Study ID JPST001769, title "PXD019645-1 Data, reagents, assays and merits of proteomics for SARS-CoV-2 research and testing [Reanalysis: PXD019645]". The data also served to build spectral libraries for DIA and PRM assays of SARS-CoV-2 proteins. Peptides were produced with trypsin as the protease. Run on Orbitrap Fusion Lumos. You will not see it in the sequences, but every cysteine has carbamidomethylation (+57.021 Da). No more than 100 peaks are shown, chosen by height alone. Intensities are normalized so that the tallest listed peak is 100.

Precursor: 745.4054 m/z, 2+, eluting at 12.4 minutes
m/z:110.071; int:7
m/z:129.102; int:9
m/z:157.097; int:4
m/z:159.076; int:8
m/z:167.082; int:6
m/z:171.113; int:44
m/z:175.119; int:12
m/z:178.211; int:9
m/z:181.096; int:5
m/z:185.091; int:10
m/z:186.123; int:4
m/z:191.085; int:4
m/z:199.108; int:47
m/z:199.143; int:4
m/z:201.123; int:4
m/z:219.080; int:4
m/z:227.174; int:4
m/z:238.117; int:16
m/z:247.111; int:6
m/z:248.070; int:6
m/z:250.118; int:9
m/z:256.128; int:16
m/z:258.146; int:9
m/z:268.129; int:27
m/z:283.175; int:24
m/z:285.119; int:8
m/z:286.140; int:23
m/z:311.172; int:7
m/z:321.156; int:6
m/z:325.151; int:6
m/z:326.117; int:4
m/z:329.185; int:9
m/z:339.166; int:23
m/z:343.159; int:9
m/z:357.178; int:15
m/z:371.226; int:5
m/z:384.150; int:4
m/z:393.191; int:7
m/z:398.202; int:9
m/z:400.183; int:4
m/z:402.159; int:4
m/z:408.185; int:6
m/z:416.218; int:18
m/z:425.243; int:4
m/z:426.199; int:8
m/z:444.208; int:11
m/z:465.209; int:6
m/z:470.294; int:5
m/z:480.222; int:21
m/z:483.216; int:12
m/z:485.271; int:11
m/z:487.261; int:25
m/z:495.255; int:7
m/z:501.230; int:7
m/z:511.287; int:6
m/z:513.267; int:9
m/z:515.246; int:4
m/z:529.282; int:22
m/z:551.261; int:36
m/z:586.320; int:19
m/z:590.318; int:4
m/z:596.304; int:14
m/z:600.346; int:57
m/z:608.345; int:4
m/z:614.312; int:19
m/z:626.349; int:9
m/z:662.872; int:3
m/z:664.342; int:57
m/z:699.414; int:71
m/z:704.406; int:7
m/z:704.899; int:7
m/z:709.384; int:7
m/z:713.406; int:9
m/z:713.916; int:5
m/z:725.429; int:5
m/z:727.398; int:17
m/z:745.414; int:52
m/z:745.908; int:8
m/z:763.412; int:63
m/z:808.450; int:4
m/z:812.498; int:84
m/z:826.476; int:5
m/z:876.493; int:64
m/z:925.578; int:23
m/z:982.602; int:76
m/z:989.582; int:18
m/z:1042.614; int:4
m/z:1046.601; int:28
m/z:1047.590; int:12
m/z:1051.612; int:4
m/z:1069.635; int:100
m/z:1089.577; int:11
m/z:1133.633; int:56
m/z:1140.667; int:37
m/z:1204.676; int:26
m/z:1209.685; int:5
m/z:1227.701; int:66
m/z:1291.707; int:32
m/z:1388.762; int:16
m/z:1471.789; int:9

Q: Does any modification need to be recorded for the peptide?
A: Yes (oxidation on M14).

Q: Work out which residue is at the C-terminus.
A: Residue: arginine (R).

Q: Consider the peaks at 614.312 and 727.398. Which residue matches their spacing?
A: A difference of 113.086 is observed; it matches leucine or isoleucine (L/I), residue mass 113.084.

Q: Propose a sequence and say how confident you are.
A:
1. TPSASGLLVLASAM[Oxidation]R (prob. 0.99)

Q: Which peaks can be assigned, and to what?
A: y11-CH4SO (1069.635), y8-CH4SO (812.498), y10-CH4SO (982.602), y7-CH4SO (699.414), y13-CH4SO (1227.701), y8 (876.493), y7 (763.412), y6-CH4SO (600.346), y6 (664.342), y11 (1133.633), b2 (199.108), a2 (171.113), y12-CH4SO (1140.667), y5 (551.261), y13 (1291.707), y10 (1046.601), b3-H2O (268.129), y12 (1204.676), y5-CH4SO (487.261), b3 (286.140), b4-H2O (339.166), y9-CH4SO (925.578), y4 (480.222), b7 (614.312), a7 (586.320), y9 (989.582), b8 (727.398), internal PSA (256.128), y14 (1388.762), internal PSA-H2O (238.117), b4 (357.178), b7-H2O (596.304), y1 (175.119), b6-H2O (483.216), b5 (444.208), internal PS (185.091), internal PSAS (343.159), internal PSASGL (513.267), parent-CH4SO²⁺ (713.406), a3 (258.146), a4 (329.185), internal SA (159.076), b5-H2O (426.199), b6 (501.230), b8-H2O (709.384), y3 (393.191), internal PS-H2O (167.082), internal SGLL (371.226), b2-H2O (181.096), b9-H2O (808.450), internal AM[Oxidation] (219.080), internal PS-CO (157.097), internal PSASG (400.183), internal AM[Oxidation]-CO (191.085), internal LL (227.174)